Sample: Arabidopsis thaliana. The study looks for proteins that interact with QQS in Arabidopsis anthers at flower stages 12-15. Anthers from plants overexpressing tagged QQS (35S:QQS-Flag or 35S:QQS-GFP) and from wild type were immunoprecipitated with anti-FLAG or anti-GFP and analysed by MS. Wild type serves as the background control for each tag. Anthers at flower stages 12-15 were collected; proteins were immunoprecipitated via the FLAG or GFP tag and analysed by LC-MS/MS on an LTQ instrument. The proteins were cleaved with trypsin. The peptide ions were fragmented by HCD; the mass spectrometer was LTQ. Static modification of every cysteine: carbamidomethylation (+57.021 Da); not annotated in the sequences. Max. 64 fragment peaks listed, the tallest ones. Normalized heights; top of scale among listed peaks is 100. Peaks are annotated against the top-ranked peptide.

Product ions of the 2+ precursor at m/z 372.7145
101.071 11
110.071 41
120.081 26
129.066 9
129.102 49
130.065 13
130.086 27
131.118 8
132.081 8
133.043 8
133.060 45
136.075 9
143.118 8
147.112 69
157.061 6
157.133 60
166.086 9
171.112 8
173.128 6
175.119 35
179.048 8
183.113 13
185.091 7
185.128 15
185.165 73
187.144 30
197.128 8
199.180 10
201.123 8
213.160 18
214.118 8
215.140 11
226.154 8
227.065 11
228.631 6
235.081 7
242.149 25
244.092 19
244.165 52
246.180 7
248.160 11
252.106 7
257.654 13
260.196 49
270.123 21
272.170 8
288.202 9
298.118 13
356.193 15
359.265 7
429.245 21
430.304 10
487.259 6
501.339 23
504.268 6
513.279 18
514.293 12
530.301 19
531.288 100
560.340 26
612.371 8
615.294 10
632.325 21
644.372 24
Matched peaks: 147.112 y1, 260.196 y2, 359.265 y3, 430.304 y4, 501.339 y5, 244.092 b2, 129.102 y1-H2O, 130.086 y1-NH3, 612.371 y6-NH3, 227.065 b2-NH3, 101.071 imm Q
Ranked matches:
1. DQAAVLK, 0.99
Modifications: none
Molecular formula: C32H57N9O11
Precursor mass error: -4.4 ppm
Share of listed intensity explained: 23%
Cleavages seen: 5 of 6